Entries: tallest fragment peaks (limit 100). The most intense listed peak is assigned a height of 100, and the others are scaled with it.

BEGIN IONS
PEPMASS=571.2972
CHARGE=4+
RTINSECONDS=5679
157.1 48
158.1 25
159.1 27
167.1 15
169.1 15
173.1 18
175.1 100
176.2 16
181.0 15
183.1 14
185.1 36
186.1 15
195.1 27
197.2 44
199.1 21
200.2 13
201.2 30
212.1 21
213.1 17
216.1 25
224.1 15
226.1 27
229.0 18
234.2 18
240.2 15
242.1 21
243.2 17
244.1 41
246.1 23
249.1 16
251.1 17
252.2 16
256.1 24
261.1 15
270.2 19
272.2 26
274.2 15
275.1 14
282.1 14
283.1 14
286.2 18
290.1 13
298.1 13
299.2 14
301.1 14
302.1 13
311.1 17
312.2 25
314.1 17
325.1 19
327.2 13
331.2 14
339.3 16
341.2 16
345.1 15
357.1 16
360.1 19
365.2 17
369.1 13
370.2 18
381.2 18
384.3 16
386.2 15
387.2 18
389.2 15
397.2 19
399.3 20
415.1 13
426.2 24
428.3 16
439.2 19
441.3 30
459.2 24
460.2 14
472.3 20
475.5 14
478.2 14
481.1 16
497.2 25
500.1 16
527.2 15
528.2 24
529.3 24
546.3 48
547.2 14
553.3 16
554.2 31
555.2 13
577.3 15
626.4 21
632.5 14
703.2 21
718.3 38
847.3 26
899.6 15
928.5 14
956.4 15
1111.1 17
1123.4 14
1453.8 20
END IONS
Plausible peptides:
- KIFAQLNLHAAEVEGDSFHR, 99%
Mods: none | Theoretical neutral mass: 2281.1604 Da | Mass error: -0.3 ppm | Protein match: Probable phosphoribulokinase (prkB, P0AEX5) | Residues: 27-46 | Taxon: Escherichia coli | Order taken from the database: K1-I2, A4-L8, H9-V13, G15-D16
Matched peaks:
m/z 175.1: y_1
m/z 157.1: y_1-H2O
m/z 546.3: y_4
m/z 718.3: y_6
m/z 195.1: b_3²⁺
m/z 847.3: y_7
m/z 312.2: y_2
m/z 528.2: y_4-H2O or y_14³⁺
m/z 459.2: y_3
m/z 242.1: b_2
m/z 389.2: b_3
m/z 547.2: y_4 isotope
m/z 928.5: b_8

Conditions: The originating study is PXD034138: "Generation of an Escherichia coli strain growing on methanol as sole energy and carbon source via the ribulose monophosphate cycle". Taxonomy: Escherichia coli. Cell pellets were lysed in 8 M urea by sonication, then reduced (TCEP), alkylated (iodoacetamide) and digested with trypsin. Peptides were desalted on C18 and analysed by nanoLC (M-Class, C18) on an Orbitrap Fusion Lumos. Sample conditions: material: cells. The protease used was trypsin. Mass spectrometer used: Orbitrap Fusion Lumos. Low-resolution MS/MS; allow 0.5 m/z on fragment masses.